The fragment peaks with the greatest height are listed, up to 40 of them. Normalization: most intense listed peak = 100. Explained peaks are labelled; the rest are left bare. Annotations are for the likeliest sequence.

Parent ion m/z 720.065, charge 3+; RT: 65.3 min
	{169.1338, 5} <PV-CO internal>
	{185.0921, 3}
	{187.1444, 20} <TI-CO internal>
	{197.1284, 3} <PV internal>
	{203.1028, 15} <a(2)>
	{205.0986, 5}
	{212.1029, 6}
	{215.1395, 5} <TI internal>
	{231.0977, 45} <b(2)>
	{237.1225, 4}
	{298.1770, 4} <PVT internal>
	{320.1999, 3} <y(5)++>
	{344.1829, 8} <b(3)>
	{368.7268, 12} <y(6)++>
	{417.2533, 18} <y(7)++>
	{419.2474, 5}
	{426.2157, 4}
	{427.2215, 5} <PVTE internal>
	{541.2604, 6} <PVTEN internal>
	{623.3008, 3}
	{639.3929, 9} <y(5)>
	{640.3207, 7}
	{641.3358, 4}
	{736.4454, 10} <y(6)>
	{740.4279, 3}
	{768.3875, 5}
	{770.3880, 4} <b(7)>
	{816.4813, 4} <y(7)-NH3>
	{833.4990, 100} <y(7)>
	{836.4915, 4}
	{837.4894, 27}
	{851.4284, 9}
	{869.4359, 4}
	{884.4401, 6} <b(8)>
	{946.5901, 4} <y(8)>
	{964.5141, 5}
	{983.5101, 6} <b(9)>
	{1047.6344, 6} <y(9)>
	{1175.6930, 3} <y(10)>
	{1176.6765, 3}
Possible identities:
1. TELPVTENVQTIPPPYVVR(+6) [0.99]
Molecular formula: C92[13C]6H158N24O30 | Monoisotopic mass: 2157.1777 Da | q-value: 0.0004 | Taxon: Homo sapiens | Precursor neutral mass: 2157.173 Da

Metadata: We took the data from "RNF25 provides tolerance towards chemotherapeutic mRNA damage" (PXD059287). The sample analysed here came from Homo sapiens. Recorded for this sample: strain: HAP1; material: cells; dose: 5 µM; time: 4 hours; extract: diGly (ubiquitin remnant) peptide enrichment. Peptides were generated by digestion with trypsin. Recorded with HCD fragmentation (instrument: Q Exactive Plus).